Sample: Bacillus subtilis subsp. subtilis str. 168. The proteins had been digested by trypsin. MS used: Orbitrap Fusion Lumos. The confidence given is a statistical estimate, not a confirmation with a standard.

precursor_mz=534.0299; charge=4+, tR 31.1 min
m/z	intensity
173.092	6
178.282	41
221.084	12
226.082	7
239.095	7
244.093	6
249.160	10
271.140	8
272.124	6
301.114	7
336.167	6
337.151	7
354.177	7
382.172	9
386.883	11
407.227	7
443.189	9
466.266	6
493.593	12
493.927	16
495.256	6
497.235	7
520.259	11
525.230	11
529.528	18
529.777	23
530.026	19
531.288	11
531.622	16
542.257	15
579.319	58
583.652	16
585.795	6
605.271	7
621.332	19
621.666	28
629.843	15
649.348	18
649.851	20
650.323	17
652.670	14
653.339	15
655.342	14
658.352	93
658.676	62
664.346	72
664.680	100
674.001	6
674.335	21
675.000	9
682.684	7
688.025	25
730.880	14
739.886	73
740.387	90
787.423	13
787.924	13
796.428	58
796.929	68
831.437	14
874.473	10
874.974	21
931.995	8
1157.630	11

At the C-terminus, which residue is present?
Lysine (K).

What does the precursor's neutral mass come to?
The expression (m/z − 1.00728) × 4 evaluates to 2132.090 Da.

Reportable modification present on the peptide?
Negative.

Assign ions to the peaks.
y18^3+i = 664.68 | y12^2 = 658.35 | y13^2+i = 740.39 | y13^2 = 739.89 | y18^3 = 664.35 | y14^2+i = 796.93 | y10^2 = 579.32 | y14^2 = 796.43 | y17^3+i = 621.67 | y19^3 = 688.03 | prec-NH3^4 = 529.78 | y12-H2O^2+i = 649.85 | y17^3 = 621.33 | prec-NH3^4+i = 530.03 | prec-H2O^4 = 529.53 | y12-H2O^2 = 649.35 | y13^3+i = 493.93 | y14^3+i = 531.62 | b6 = 542.26 | y11^2 = 629.84 | b7 = 655.34 | y7 = 831.44 | y13-H2O^2 = 730.88 | y14-H2O^2+i = 787.92 | y14-H2O^2 = 787.42 | y13^3 = 493.59 | y14^3 = 531.29 | y10 = 1157.63 | b6-NH3 = 525.23 | y16^2 = 874.47 | b5 = 443.19 | internal-NGV = 271.14 | internal-ENG = 301.11 | internal-EN-H2O = 226.08 | b3 = 272.12 | y4 = 466.27 | internal-EN = 244.09

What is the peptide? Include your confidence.
AAENGVLYGTPTKHEVTFAK - firm

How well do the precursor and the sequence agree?
Taking 534.0298 as the calculated m/z, the error equals +0.1 ppm.

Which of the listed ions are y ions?
y4, y7, y10, y11, y12, y13, y14, y16, y17, y18 and y19.

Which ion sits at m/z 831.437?
At m/z 831.437: y7, corresponding to the last 7 residues (HEVTFAK), charge 1+.

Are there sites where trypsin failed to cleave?
Count: 1. Location: after K13.